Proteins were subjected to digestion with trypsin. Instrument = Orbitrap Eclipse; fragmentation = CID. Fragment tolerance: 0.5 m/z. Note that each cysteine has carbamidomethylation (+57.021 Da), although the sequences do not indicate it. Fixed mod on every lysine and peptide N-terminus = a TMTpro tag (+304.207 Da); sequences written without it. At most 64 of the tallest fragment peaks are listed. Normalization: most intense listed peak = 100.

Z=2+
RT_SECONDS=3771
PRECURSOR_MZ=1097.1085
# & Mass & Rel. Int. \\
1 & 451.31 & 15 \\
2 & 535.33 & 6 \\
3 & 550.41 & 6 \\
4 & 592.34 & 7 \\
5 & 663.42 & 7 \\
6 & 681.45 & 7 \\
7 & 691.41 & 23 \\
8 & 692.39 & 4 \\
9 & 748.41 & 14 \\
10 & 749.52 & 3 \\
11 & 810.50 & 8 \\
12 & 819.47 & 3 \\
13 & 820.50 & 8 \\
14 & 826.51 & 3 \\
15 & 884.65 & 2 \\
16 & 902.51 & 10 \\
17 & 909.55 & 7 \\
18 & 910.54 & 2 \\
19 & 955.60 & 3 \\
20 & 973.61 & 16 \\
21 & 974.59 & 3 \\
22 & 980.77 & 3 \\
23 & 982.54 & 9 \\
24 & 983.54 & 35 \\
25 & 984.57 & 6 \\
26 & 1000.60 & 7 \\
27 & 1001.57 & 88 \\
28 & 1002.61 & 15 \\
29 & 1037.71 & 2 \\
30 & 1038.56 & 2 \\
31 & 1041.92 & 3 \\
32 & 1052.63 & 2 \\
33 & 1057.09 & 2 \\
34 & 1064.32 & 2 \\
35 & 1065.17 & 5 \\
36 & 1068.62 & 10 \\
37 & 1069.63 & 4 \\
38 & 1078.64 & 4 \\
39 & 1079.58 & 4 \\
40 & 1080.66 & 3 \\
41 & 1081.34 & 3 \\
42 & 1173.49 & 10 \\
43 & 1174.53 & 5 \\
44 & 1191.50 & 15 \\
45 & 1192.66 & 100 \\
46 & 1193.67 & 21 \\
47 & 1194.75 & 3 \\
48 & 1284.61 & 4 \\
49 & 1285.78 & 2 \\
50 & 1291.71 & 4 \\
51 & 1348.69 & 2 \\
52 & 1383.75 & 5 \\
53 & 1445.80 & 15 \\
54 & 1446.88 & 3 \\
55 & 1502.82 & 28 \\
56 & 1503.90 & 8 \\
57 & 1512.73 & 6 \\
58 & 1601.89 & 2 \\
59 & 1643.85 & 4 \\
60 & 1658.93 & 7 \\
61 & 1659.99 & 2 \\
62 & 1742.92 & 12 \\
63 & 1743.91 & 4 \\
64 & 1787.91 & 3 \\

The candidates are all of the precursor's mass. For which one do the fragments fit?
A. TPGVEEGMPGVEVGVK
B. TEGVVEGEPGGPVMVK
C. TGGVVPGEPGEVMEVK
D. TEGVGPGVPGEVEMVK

The answer is TEGVGPGVPGEVEMVK, option D. b and y ion matches: 6 for A, 13 for B, 12 for C and 25 for D.

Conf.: 99%
What each peak is:
- 451.31: y1
- 535.33: b2
- 550.41: y2
- 592.34: b3
- 681.45: y3
- 691.41: b4
- 692.39: b4 M+1
- 748.41: b5
- 749.52: b5 M+1
- 810.50: y4
- 902.51: b7
- 909.55: y5
- 910.54: y5 M+1
- 973.61: a8
- 983.54: b8-H2O
- 1001.57: b8
- 1002.61: b8 M+1
- 1038.56: y6
- 1078.64: y7-NH3
- 1192.66: y8
- 1193.67: y8 M+1
- 1284.61: b11
- 1285.78: b11 M+1
- 1291.71: y9
- 1348.69: y10
- 1383.75: b12
- 1445.80: y11
- 1446.88: y11 M+1
- 1502.82: y12
- 1503.90: y12 M+1
- 1512.73: b13
- 1601.89: y13
- 1643.85: b14
- 1658.93: y14
- 1659.99: y14 M+1
- 1742.92: b15
- 1743.91: b15 M+1
- 1787.91: y15